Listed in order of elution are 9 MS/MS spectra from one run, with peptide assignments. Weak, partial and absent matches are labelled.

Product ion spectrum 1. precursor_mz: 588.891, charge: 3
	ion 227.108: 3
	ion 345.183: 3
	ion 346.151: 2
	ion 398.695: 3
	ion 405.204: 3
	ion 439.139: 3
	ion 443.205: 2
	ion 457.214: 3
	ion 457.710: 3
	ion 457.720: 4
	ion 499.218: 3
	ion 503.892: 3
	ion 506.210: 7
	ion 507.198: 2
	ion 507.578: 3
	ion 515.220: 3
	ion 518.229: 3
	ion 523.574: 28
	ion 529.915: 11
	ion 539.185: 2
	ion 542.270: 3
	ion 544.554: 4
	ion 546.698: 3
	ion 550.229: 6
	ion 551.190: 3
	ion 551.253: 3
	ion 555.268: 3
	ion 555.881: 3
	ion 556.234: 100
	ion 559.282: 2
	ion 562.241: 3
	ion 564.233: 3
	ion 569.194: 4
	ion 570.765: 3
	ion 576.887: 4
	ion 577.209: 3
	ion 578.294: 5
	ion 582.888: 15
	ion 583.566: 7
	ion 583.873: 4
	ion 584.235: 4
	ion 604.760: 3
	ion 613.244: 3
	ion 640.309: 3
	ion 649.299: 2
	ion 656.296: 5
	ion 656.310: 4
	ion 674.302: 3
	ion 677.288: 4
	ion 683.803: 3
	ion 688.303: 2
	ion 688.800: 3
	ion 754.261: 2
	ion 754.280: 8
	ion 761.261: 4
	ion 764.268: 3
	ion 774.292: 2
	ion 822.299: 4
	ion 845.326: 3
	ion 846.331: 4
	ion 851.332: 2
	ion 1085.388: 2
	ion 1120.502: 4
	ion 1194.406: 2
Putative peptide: SRES[Phospho]VDS[Phospho]RDSSHSR
Match confidence: less likely, 25%
Next best: SRES[Phospho]VDSRDSSHS[Phospho]R - less likely, 20%; S[Phospho]RESVDS[Phospho]RDSSHSR - less likely, 15%; SRES[Phospho]VDSRDSS[Phospho]HSR - less likely, 10%
Same sequence; the site is what is uncertain.
Labelled peaks under the best match: 688.303 y6, 506.210 y8²⁺, 613.244 y10²⁺, 761.261 y12²⁺, 754.280 b6, 539.185 b8²⁺, 555.268 y5-H2O, 457.214 y8-H3PO4²⁺, 656.296 b6-H3PO4, 345.183 a3, 556.234 prec-H3PO4³⁺, 582.888 prec-H2O³⁺, 457.720 y8-H3PO4²⁺+i

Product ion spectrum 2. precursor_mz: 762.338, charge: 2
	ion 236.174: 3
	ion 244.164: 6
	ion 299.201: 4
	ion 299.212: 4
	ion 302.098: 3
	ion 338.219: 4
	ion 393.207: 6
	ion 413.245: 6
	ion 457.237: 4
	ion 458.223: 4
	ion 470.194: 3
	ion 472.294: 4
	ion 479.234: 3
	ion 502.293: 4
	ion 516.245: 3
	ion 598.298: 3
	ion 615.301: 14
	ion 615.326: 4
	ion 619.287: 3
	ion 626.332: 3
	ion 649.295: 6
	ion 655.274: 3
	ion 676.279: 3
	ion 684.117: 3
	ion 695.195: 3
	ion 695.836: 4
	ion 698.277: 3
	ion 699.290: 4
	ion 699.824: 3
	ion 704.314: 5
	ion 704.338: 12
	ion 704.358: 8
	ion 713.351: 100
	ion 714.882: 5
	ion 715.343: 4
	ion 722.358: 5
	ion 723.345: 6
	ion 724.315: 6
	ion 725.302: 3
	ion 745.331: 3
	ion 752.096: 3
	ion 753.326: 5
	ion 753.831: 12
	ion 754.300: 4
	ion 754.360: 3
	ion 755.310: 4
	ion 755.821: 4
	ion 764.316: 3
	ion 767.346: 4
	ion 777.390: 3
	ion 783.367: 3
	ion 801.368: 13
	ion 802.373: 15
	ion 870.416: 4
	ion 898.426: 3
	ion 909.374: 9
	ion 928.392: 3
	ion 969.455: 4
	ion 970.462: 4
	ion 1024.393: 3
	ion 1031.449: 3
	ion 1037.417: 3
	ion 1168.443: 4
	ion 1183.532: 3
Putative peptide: KGLGGSDGEPASGS[Phospho]PK
Match confidence: more likely than not, 65%
Next best: KGLGGSDGEPAS[Phospho]GSPK - less likely, 30%
Same sequence; the site is what is uncertain.
Source protein: Pecanex-like protein 3 (PCNX3, Q9H6A9)
Labelled peaks under the best match: 244.164 y2, 909.374 y9, 1024.393 y10, 1168.443 y12, 698.277 y15²⁺, 299.212 b3, 413.245 b5, 615.301 b7, 801.368 b9, 898.426 b10, 969.455 b11, 457.237 y5-H3PO4, 754.360 y8-H3PO4, 649.295 y15-H3PO4²⁺, 338.219 b4-H2O, 783.367 b9-H2O, 713.351 prec-H3PO4²⁺, 753.326 prec-H2O²⁺, 753.831 prec-NH3²⁺, 302.098 internal DGE, 970.462 b11+i

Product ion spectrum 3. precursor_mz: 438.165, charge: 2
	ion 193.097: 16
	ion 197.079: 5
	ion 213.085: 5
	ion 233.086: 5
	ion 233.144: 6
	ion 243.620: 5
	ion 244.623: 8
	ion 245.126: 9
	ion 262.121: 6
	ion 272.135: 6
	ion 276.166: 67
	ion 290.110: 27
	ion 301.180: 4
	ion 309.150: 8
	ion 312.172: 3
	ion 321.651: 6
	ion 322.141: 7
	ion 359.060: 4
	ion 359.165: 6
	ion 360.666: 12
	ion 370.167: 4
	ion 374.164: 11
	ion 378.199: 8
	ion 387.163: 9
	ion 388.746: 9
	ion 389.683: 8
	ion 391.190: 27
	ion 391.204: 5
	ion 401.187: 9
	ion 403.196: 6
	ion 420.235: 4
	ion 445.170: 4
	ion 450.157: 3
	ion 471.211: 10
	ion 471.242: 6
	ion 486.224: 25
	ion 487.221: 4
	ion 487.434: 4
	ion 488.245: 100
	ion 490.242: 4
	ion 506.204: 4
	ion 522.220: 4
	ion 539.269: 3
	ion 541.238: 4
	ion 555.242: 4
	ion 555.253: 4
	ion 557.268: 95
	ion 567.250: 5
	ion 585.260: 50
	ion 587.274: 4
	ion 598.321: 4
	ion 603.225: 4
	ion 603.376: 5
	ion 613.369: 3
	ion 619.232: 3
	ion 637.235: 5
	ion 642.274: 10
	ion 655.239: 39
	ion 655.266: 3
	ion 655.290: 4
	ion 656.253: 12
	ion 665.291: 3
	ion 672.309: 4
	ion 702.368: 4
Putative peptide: GYS[Phospho]PDTR
Match confidence: almost certain, 99%
Elemental formula: C33H51N10O16P; Bonds covered: 4 of 6; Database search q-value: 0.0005; Source protein: Tight junction protein ZO-3 (TJP3, O95049)
Labelled peaks: 276.166 y2, 391.190 y3, 488.245 y4, 244.623 y4²⁺, 655.239 y5, 374.164 y3-NH3, 471.211 y4-NH3, 557.268 y5-H3PO4, 637.235 y5-H2O, 360.666 y6-H3PO4²⁺, 290.110 b3-H3PO4, 387.163 b4-H3PO4, 603.225 b6-H3PO4, 193.097 a2, 213.085 internal PD

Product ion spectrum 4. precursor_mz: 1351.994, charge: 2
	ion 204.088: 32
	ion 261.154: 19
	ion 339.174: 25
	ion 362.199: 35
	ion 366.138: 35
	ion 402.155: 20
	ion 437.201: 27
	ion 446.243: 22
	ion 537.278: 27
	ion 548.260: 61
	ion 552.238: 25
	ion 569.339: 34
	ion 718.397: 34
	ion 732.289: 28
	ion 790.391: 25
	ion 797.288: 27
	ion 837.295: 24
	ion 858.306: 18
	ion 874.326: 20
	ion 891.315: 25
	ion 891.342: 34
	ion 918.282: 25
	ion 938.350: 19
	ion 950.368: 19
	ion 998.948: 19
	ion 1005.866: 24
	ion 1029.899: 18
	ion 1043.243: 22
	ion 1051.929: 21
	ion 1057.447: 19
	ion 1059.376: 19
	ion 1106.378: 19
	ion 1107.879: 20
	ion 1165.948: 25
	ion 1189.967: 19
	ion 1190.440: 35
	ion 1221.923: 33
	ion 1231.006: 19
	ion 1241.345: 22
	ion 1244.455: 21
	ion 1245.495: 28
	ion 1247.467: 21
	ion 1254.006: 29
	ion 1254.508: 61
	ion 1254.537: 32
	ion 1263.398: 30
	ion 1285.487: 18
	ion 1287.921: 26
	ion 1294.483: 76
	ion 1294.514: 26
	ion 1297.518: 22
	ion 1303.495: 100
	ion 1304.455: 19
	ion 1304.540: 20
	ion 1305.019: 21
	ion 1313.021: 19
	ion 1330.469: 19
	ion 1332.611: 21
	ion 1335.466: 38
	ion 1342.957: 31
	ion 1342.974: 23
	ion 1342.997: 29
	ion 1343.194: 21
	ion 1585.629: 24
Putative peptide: ESGQEGSTDNDDS[Phospho]SS[Phospho]EKELGETNK
Match confidence: less likely, 30%
Next best: ESGQEGSTDNDDSS[Phospho]S[Phospho]EKELGETNK - less likely, 20%; ESGQEGSTDNDDS[Phospho]S[Phospho]SEKELGETNK - less likely, 15%
Same sequence; the site is what is uncertain.
Labelled peaks under the best match: 261.154 y2, 362.199 y3, 548.260 y5, 790.391 y7, 402.155 b4, 891.342 b9, 1221.923 b22²⁺, 1005.866 y17-H2O²⁺, 1304.455 b13-H3PO4, 1342.997 prec-H2O²⁺

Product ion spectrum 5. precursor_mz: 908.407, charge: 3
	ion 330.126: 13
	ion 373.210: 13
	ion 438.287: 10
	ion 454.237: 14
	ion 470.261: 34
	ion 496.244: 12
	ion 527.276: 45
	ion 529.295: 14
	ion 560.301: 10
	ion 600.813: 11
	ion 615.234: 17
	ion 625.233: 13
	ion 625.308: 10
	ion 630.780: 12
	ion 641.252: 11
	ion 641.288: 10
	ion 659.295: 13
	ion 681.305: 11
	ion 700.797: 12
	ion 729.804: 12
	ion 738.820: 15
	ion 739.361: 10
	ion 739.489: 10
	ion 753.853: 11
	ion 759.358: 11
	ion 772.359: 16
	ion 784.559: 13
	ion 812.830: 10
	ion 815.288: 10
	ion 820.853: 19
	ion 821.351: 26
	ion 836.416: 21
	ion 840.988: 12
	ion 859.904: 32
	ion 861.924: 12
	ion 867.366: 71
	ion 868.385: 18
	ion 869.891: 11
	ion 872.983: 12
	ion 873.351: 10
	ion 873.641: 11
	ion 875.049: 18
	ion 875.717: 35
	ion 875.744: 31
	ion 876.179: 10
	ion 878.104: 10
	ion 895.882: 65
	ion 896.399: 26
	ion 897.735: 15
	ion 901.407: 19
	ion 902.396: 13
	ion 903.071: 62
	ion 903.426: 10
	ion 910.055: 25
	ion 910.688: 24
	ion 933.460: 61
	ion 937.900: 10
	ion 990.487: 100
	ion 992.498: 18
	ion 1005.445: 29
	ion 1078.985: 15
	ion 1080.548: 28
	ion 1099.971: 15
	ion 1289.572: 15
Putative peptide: KHVTTAEGT[Phospho]PGTTDQEGPPPDGPPEK
Match confidence: about even, 45%
Next best: KHVT[Phospho]TAEGTPGTTDQEGPPPDGPPEK - less likely, 25%; KHVTT[Phospho]AEGTPGTTDQEGPPPDGPPEK - less likely, 25%
Same sequence; the site is what is uncertain.
Source protein: AT-rich interactive domain-containing protein 1A (ARID1A, O14497)
Labelled peaks under the best match: 373.210 y3, 470.261 y4, 527.276 y5, 739.361 y7, 836.416 y8, 933.460 y9, 990.487 y10, 859.904 y17²⁺, 1005.445 b9, 630.780 b12²⁺, 681.305 b13²⁺, 738.820 b14²⁺, 867.366 b16²⁺, 895.882 b17²⁺, 901.407 y18-H3PO4²⁺, 1289.572 y25-NH3²⁺, 454.237 b9-H3PO4²⁺, 729.804 b14-H2O²⁺, 753.853 b15-H3PO4²⁺, 875.744 prec-H3PO4³⁺, 902.396 prec-H2O³⁺

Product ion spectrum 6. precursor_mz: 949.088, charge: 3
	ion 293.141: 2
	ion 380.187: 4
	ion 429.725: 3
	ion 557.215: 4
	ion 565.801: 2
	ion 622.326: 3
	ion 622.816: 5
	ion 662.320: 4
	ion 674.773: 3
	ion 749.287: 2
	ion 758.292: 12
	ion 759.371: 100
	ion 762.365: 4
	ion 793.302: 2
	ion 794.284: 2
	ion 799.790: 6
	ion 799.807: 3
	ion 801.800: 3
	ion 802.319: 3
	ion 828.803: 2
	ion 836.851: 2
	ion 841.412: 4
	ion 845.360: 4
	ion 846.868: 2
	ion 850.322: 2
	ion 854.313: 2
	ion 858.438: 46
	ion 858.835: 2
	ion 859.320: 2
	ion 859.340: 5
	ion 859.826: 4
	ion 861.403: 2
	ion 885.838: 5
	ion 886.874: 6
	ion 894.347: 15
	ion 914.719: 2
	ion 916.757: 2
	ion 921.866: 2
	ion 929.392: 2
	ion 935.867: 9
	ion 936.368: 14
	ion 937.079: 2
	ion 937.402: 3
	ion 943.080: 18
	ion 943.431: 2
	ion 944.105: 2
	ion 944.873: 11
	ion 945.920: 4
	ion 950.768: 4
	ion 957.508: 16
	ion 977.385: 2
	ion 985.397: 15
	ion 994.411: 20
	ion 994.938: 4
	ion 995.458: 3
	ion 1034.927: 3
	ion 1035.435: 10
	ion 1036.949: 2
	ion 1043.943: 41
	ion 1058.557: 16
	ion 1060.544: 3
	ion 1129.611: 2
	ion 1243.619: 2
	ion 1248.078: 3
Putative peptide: S[Phospho]PSPGPNHTSNSSNASNATVVPQNSSAR
Match confidence: about even, 60%
Next best: SPS[Phospho]PGPNHTSNSSNASNATVVPQNSSAR - less likely, 25%
Same sequence; the site is what is uncertain.
Source protein: WW domain-containing adapter protein with coiled-coil (WAC, Q9BTA9)
Labelled peaks under the best match: 662.320 y6, 759.371 y7, 380.187 y7²⁺, 858.438 y8, 429.725 y8²⁺, 957.508 y9, 1058.557 y10, 1129.611 y11, 1243.619 y12, 622.326 y12²⁺, 854.313 b8, 758.292 b15²⁺, 801.800 b16²⁺, 858.835 b17²⁺, 894.347 b18²⁺, 944.873 b19²⁺, 994.411 b20²⁺, 1043.943 b21²⁺, 841.412 y8-NH3, 749.287 b15-H2O²⁺, 793.302 b16-NH3²⁺, 850.322 b17-NH3²⁺, 845.360 b18-H3PO4²⁺, 885.838 b18-NH3²⁺, 935.867 b19-H2O²⁺, 936.368 b19-NH3²⁺, 985.397 b20-H2O²⁺, 994.938 b21-H3PO4²⁺, 1034.927 b21-H2O²⁺, 1035.435 b21-NH3²⁺, 943.080 prec-H2O³⁺, 859.340 b17²⁺+i

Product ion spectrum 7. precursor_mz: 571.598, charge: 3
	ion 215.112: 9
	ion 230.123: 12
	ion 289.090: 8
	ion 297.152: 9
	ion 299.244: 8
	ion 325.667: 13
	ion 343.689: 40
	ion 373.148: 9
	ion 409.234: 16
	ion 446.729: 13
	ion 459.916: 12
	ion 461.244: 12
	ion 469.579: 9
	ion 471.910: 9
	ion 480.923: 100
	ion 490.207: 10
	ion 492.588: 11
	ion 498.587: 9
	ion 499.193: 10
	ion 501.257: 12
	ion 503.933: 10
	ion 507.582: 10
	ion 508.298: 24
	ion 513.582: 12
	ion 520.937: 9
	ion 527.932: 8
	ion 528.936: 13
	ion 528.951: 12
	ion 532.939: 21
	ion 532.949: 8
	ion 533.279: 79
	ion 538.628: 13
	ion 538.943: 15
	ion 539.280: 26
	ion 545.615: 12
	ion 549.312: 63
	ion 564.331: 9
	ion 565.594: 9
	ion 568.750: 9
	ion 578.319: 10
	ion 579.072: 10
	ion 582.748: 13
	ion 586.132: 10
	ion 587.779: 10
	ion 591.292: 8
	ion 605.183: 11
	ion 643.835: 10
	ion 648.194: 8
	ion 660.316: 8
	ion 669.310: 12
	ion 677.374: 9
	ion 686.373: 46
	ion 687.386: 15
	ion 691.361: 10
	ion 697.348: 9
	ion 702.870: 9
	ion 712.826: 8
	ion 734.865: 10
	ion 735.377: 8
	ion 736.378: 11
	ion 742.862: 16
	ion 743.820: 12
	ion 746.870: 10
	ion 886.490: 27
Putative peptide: S[Phospho]SSEDKITVHFINR
Match confidence: less likely, 30%
Next best: SSS[Phospho]EDKITVHFINR - less likely, 30%; SS[Phospho]SEDKITVHFINR - less likely, 30%
Same sequence; the site is what is uncertain.
Source protein: Adrenodoxin, mitochondrial (FDX1, P10109)
Labelled peaks under the best match: 549.312 y4, 686.373 y5, 343.689 y5²⁺, 886.490 y7, 564.331 y9²⁺, 586.132 b5, 582.748 b10²⁺, 712.826 b12²⁺, 677.374 y11-H2O²⁺, 538.943 prec-H3PO4³⁺, 565.594 prec-H2O³⁺, 539.280 prec-H3PO4³⁺+i

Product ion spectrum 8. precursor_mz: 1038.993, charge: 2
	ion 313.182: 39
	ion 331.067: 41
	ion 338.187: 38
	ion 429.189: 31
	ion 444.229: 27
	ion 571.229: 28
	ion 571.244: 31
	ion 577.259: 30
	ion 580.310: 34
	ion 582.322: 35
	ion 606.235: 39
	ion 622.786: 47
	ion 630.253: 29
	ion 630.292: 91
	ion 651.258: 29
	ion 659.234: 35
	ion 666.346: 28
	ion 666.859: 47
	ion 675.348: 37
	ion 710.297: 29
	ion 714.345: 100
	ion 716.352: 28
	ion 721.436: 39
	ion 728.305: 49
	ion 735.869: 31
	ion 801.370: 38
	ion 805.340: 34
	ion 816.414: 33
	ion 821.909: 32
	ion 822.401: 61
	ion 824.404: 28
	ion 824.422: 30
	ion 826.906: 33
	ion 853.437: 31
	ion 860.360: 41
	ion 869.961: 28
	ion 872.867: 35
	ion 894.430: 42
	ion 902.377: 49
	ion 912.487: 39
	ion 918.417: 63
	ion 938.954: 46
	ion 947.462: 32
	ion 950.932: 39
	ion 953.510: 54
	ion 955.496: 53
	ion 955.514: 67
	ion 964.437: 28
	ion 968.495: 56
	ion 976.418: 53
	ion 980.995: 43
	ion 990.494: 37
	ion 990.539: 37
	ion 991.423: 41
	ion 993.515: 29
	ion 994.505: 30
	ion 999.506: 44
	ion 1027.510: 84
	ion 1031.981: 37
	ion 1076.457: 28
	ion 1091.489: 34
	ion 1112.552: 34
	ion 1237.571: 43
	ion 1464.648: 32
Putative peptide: LQAYHTQTT[Phospho]PLIEYYR
Match confidence: about even, 55%
Next best: LQAYHTQT[Phospho]TPLIEYYR - less likely, 25%; LQAYHT[Phospho]QTTPLIEYYR - less likely, 10%
Same sequence; the site is what is uncertain.
Source protein: Adenylate kinase 2, mitochondrial (AK2, P54819)
Labelled peaks under the best match: 338.187 y2, 630.292 y4, 953.510 y7, 801.370 y12²⁺, 918.417 y14²⁺, 313.182 b3, 714.345 b6, 824.404 b7-H2O

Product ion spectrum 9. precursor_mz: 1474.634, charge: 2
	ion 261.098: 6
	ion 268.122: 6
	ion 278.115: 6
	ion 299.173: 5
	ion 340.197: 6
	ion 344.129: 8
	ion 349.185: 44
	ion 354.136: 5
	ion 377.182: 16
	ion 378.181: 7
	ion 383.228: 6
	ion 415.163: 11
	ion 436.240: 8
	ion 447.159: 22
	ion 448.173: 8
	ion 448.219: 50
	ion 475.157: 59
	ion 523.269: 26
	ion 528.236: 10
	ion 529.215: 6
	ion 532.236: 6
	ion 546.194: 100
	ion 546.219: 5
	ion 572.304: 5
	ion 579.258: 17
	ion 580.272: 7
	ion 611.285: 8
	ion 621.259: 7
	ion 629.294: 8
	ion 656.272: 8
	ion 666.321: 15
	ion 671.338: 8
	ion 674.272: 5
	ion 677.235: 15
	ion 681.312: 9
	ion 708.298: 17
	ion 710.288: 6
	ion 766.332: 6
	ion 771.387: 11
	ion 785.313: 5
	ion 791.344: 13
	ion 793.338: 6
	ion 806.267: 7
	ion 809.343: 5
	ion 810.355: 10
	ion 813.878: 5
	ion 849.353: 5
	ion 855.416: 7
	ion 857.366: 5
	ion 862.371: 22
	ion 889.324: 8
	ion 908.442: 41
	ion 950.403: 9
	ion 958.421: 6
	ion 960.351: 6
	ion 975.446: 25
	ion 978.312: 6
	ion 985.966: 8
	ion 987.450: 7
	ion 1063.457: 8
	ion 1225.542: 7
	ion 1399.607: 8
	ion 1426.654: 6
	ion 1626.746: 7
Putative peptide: [Gln->pyro-Glu]-QS[Phospho]PVAMETASTGVAGVSSAMDHTFSTTSK
Match confidence: almost certain, 99%
Elemental formula: C119H191N32O49PS2; Bonds covered: 12 of 28; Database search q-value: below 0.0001; Source protein: Reticulon-1 (RTN1, Q16799)
Labelled peaks: 436.240 y4, 523.269 y5, 771.387 y7, 908.442 y8, 1225.542 y11, 1399.607 y13, 1626.746 y16, 813.878 y16²⁺, 985.966 y20²⁺, 475.157 b4, 546.194 b5, 677.235 b6, 806.267 b7, 278.115 b3-H3PO4, 377.182 b4-H3PO4, 448.219 b5-H3PO4, 579.258 b6-H3PO4, 708.298 b7-H3PO4, 809.343 b8-H3PO4, 889.324 b8-H2O, 960.351 b9-H2O, 447.159 a4, 629.294 internal PVAMET

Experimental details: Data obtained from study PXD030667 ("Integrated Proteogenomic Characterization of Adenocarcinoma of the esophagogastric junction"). Species sampled: Homo sapiens. Digested with trypsin. Spectra were acquired on autoflex.